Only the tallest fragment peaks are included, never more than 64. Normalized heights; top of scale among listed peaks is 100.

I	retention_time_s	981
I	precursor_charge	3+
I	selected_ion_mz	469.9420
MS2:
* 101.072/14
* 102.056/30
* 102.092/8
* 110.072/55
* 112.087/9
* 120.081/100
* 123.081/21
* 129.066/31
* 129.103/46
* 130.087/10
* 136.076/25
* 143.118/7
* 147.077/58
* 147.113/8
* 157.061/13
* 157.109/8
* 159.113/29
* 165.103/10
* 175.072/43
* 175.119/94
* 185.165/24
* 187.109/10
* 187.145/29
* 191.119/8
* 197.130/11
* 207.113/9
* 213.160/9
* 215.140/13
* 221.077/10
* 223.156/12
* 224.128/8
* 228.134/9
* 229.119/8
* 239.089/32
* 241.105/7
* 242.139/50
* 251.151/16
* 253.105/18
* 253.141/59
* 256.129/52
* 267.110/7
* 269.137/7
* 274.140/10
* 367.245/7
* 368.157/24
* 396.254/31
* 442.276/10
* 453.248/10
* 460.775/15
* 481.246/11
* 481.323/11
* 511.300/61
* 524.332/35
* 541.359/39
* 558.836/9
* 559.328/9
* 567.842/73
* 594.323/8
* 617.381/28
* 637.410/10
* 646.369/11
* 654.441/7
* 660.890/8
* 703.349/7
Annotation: y1 +R at 175.119; y4 +PIR at 541.359; y5 +L at 654.441; y6²⁺ +H at 396.254; y7²⁺ +E at 460.775; y8²⁺ +T at 511.300; y9²⁺ +L at 567.842; y10²⁺ +V at 617.381; y11²⁺ +S at 660.890; b2 +SS at 175.072; b3 +V at 274.140; y1-H2O at 157.109; y4-NH3 at 524.332; y5-NH3 at 637.410; y9-H2O²⁺ at 558.836; y9-NH3²⁺ at 559.328; b2-H2O at 157.061; b3-H2O at 256.129; a2 at 147.077; internal-SV-CO at 159.113; internal-VL-CO at 185.165; internal-SV at 187.109; internal-LT-CO at 187.145; internal-LT-H2O at 197.130; internal-VL at 213.160; internal-LT at 215.140; internal-HL-CO at 223.156; internal-HL at 251.151; internal-EH at 267.110; internal-PIR at 367.245; internal-TEH at 368.157; internal-LTEH at 481.246; immonium E at 102.056; immonium H at 110.072; immonium R-NH3 at 112.087
Rank 1: SSVLTEHLPIRR
Confidence in the match: 0.99
Error: +3.4 ppm
Matched intensity: 62%
Bonds covered: 9 of 11
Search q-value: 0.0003
Protein match: Vitamin B12-dependent ribonucleotide reductase (nrdJ, A0A0K2GCN6)
Residues: 1094-1105
Stretches of unproven order: P9-R11

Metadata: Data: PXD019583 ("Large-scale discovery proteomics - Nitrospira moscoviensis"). Taxonomy: Nitrospira moscoviensis. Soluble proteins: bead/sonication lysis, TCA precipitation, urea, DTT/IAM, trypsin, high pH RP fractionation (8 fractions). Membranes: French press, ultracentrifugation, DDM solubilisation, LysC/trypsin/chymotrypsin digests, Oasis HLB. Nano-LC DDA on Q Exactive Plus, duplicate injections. Recorded for this sample: strain: M-1; genome: NZ_CP011801.1; material: cells; medium: NOB mineral salts medium with nitrite; setting: membrane bioreactor, steady state; extract: membrane protein fraction (DDM solubilised). Enzymatic digestion was performed using trypsin.